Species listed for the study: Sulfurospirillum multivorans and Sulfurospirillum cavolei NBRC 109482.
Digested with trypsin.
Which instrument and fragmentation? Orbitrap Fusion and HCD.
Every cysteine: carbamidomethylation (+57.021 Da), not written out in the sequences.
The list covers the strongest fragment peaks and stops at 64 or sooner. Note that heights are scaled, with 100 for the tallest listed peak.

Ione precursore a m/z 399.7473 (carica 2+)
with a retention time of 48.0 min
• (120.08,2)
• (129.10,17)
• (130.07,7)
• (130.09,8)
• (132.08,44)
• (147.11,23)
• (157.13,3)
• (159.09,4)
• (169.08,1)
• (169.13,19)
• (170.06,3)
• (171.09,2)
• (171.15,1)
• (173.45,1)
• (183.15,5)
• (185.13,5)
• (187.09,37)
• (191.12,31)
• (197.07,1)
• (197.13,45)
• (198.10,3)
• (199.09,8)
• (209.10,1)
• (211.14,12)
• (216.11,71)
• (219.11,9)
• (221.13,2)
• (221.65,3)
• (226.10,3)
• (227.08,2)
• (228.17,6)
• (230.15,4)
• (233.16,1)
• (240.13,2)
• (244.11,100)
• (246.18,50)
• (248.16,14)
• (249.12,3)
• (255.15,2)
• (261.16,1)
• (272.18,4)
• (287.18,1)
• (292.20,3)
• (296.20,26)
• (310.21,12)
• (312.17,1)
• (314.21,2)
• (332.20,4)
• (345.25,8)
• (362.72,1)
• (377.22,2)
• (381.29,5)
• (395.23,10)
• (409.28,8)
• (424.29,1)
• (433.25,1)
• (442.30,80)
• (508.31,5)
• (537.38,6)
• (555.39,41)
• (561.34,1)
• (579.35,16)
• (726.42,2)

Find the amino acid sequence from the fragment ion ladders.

The precursor has m/z 399.7473 and charge 2+, which gives a neutral mass of 797.480 Da.

Reading from the C-terminal end, the y series starts at water plus a proton (19.018):
y1 147.11: +128.09 = K
y2 246.18: +99.07 = V
y3 345.25: +99.07 = V
y4 442.30: +97.05 = P
y5 555.39: +113.09 = L/I
Subtracting the last y ion from MH+: 243.10 = tentatively D + Q, or E + N, or G + W, order unknown

From these steps alone: <243.10>LPVVK. Read L as L or I.

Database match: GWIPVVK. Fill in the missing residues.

GW weighs 243.101, for the gap of 243.10.
The peptide's calculated mass is 797.480 Da.

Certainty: almost certain, 99%
Annotated peaks: 244.11 = b2, 442.30 = y4, 216.11 = a2, 246.18 = y2, 197.13 = PV internal, 555.39 = y5, 296.20 = PVV internal, 147.11 = y1, 169.13 = PV-CO internal, 129.10 = y1-H2O, 310.21 = IPV internal, 211.14 = IP internal, 409.28 = IPVV internal, 345.25 = y3, 130.09 = y1-NH3, 228.17 = y2-H2O, 183.15 = IP-CO internal, 159.09 = imm(W), 226.10 = b2-H2O, 221.65 = y4++, 424.29 = y4-H2O, 362.72 = y6-NH3++
Looks chimeric with: AFALFTK, charge 2, m/z 399.23; its peaks: 219.11 = b2, 248.16 = y2, 395.23 = y3, 508.31 = y4, 579.35 = y5, 726.42 = y6